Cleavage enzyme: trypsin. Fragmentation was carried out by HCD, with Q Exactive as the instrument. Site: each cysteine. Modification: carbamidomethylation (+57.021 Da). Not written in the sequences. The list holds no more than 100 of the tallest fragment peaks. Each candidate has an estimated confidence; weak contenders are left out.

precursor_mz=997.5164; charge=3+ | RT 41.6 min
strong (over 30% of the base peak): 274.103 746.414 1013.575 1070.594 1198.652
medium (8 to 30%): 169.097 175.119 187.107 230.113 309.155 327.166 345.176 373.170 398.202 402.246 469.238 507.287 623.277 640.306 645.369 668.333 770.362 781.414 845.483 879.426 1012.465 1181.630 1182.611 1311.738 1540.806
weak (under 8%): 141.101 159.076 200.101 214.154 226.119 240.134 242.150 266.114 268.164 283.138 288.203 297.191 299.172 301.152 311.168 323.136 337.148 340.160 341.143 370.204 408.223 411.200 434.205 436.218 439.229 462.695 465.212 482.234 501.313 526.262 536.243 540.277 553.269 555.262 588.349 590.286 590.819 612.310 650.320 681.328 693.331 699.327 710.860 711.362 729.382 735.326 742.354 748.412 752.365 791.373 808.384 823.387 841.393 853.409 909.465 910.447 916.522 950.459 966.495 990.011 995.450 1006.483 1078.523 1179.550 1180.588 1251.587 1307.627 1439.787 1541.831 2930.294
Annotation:
m/z 141.101: PA-CO internal
m/z 159.076: b2
m/z 169.097: PA internal
m/z 175.119: y1
m/z 187.107: SV internal
m/z 200.101: QA internal
m/z 214.154: QI-CO internal
m/z 226.119: GPA internal
m/z 230.113: TQ internal
m/z 240.134: PAA internal
m/z 242.150: QI internal
m/z 268.164: PAV internal
m/z 274.103: b3
m/z 283.138: NPA internal
m/z 288.203: y2
m/z 299.172: IQG internal
m/z 301.152: TQA internal
m/z 309.155: PTQ-H2O internal
m/z 311.168: PAAA internal
m/z 327.166: PTQ internal
m/z 340.160: AGNP internal
m/z 345.176: a4
m/z 373.170: b4
m/z 398.202: PTQA internal
m/z 402.246: y3
m/z 439.229: PAAAQ internal
m/z 469.238: PTQAA internal
m/z 501.313: y4
m/z 507.287: y10 2+
m/z 526.262: PTQAAG internal
m/z 540.277: PAAAQT internal
m/z 553.269: b6-H2O
m/z 588.349: y5
m/z 590.819: y12-H2O 2+
m/z 645.369: y6
m/z 681.328: b7-H2O
m/z 699.327: b7
m/z 729.382: y7-NH3
m/z 746.414: y7
m/z 752.365: b8-H2O
m/z 770.362: b8
m/z 823.387: b9-H2O
m/z 841.393: b9
m/z 845.483: y8
m/z 916.522: y9
m/z 995.450: b11-NH3
m/z 1012.465: b11
m/z 1013.575: y10
m/z 1070.594: y11
m/z 1181.630: y12-NH3
m/z 1198.652: y12
m/z 1251.587: b14
m/z 1311.738: y13
m/z 1439.787: y14
Peptide: SADVPTQAAGNPAAAQTQIQGPAVTGSVNIR
Estimated confidence: 99%
Mods: none
Elemental formula: C125H208N40O45
Explained intensity: 76%
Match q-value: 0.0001
Measured neutral mass: 2989.527 Da
Order not shown by the fragments: S1-A2, P5-Q7, G10-N11, P12-A14, A15-T17